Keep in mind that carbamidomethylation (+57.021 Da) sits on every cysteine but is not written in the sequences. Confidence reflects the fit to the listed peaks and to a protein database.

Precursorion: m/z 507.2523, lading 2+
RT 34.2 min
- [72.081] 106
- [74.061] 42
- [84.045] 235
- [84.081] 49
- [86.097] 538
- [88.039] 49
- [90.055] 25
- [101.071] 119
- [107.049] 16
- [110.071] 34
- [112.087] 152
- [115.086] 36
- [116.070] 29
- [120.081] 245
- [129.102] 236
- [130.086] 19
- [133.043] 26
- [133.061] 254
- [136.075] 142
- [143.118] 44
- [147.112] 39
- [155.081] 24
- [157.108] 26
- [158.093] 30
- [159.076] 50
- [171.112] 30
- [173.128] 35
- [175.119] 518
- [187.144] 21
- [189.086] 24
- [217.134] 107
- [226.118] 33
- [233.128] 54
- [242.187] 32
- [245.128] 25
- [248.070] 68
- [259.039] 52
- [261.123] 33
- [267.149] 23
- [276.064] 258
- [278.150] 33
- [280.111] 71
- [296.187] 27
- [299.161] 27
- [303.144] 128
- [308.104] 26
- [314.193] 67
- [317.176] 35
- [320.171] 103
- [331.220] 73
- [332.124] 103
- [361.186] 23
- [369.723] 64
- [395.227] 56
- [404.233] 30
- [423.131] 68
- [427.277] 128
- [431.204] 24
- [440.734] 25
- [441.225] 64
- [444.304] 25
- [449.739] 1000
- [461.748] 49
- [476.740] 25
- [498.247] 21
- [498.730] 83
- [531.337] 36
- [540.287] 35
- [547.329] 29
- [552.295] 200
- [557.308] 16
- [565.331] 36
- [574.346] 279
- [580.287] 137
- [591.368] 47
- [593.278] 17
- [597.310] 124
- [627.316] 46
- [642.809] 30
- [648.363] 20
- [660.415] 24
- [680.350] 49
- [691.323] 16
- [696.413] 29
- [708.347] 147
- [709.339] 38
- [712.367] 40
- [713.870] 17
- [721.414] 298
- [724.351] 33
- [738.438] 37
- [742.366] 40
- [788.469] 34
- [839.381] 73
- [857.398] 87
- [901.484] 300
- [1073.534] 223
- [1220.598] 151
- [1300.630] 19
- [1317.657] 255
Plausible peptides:
1. DCFFLRR | 0.99
Modifications: only the fixed ones
Molecular formula: C45H68N14O11S
Calculated monoisotopic mass: 1012.4913 Da
Share of listed intensity explained: 46%
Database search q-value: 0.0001
Protein's organism: Sordaria macrospora
Precursor neutral mass: 1012.490 Da
Peaks accounted for: Imm-L/I = 86.097, a1 = 88.039, Imm-R-NH3 = 112.087, Imm-F = 120.081, Imm-C(cam) = 133.043, y1-H2O = 157.108, y1-NH3 = 158.093, y1 = 175.119, a2 = 248.070, b2 = 276.064, int(CF-CO) = 280.111, y4 2+ = 296.187, int(CF) = 308.104, y2-NH3 = 314.193, y2 = 331.220, y5 2+ = 369.723, b3 = 423.131, y3-NH3 = 427.277, y6-NH3 2+ = 441.225, y3 = 444.304, y6 2+ = 449.739, precursor-H2O 2+ = 498.247, y4-NH3 = 574.346, y4 = 591.368, y5-NH3 = 721.414, y5 = 738.438, b6 = 839.381

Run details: Sample source (organism): Sordaria macrospora. Sample details: strain: R19027 (wild type); genotype: wild type; genome: PRJNA391581; material: mycelium; time: 7 days; medium: BMM liquid medium; method: trypsin digestion, pH 8. The protease here was trypsin.